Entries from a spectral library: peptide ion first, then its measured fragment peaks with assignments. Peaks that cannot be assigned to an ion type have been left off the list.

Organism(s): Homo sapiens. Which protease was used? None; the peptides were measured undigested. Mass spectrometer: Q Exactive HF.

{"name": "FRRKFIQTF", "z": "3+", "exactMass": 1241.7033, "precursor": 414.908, "mz": [86.097, 101.071, 120.081, 166.086, 267.134, 368.224, 424.768, 480.282, 488.795, 517.310, 530.318, 530.811, 539.319], "rel": [5410, 887, 9999, 4138, 720, 394, 821, 450, 2754, 1304, 793, 796, 648], "label": ["imm(L/I)", "imm(Q)", "imm(F)", "y1", "y2", "b5^2", "b6^2", "b7-NH3^2", "b7^2", "internal KFIQ", "b8-H2O^2", "b8-NH3^2", "b8^2"]}
Reliability: 95%